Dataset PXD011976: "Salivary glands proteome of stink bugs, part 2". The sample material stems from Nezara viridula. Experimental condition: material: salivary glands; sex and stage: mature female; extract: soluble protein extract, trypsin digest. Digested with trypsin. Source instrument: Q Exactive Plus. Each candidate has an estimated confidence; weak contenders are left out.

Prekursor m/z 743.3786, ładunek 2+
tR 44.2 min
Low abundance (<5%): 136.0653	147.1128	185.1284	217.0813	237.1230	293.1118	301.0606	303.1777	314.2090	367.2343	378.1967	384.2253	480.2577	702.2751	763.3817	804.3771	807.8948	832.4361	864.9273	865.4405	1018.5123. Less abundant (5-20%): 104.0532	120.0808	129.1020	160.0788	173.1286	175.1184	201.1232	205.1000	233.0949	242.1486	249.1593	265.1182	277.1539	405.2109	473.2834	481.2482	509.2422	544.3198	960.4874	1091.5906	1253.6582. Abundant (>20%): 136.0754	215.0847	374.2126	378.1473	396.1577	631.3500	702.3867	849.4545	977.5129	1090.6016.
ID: MTYIQFASAVAQR
Estimated confidence: secure, 99%
Monoisotopic mass: 1484.7446 Da | Cleavages seen: 11 of 12 | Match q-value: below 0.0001 | Precursor neutral mass: 1484.743 Da | Stretches of unproven order: M1-T2
Peaks accounted for:
  175.1184 y_1
  303.1777 y_2
  374.2126 y_3
  473.2834 y_4
  544.3198 y_5
  631.3500 y_6
  702.3867 y_7
  849.4545 y_8
  977.5129 y_9
  1090.6016 y_10
  1253.6582 y_11
  233.0949 b_2
  396.1577 b_3
  509.2422 b_4
  832.4361 y_8-NH3
  960.4874 y_9-NH3
  480.2577 y_9-H2O++
  215.0847 b_2-H2O
  378.1473 b_3-H2O
  205.1000 a_2
  481.2482 a_4
  237.1230 int TY-CO
  242.1486 int IQ
  249.1593 int YI-CO
  265.1182 int TY
  277.1539 int YI
  405.2109 int YIQ
  104.0532 imm. M
  120.0808 imm. F
  136.0754 imm. Y